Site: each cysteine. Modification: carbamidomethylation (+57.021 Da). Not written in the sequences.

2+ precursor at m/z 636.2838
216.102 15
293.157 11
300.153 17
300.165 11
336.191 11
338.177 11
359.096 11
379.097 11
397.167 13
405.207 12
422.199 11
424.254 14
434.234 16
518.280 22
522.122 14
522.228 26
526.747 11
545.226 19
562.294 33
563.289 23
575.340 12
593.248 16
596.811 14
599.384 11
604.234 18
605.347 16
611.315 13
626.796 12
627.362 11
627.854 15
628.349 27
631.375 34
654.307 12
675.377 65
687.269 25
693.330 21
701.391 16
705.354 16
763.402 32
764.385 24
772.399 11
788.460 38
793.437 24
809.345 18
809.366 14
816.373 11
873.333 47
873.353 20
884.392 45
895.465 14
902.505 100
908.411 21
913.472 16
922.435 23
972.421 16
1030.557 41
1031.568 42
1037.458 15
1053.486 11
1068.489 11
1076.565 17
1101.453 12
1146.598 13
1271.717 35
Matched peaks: 687.27 (y5), 873.35 (y6 +W), 972.42 (y7 +V), 1101.45 (y8 +E), 300.15 (b3 +VAE), 293.16 (y2-NH3), 522.23 (y4-H2O), 809.35 (y6-CH4SO), 1037.46 (y8-CH4SO)
Suggested sequence: VAEVWM(ox)DDYK
Estimated confidence: probable
Formula: C57H82N12O19S | Intensity explained: 12% | Bonds covered: 4 of 9 | Residues whose order the peaks leave open: V1-A2, M6-K10

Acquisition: The digest was prepared with trypsin. The spectra were recorded on timsTOF Pro.